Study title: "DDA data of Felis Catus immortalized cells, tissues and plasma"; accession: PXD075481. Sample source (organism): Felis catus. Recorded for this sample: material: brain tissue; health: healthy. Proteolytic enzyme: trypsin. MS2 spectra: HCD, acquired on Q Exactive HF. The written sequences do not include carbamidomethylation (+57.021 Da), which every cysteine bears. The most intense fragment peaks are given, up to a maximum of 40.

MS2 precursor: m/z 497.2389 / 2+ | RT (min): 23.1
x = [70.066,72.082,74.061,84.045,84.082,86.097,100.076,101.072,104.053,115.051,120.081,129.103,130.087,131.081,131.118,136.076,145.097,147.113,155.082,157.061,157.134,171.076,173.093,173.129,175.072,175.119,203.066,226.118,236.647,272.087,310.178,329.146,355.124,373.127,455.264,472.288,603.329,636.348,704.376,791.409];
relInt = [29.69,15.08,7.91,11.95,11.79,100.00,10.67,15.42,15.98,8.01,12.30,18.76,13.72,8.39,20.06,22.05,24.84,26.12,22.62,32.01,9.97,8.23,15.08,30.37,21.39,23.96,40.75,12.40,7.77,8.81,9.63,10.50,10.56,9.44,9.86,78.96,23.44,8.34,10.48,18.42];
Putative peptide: SDSTMPSLR
Confidence: 99%
Modifications: none | Chemical formula: C39H68N12O16S | Theoretical neutral mass: 992.4597 Da | Precursor error: +3.6 ppm | Share of listed intensity explained: 50% | Organism: Felis catus
Annotation: 70.066 -> immonium P | 74.061 -> immonium T | 86.097 -> immonium L/I | 104.053 -> immonium M | 175.072 -> a2 | 175.119 -> y1 | 203.066 -> b2 | 236.647 -> y4 2+ | 272.087 -> b3-H2O | 455.264 -> y4-NH3 | 472.288 -> y4 | 603.329 -> y5 | 704.376 -> y6 | 791.409 -> y7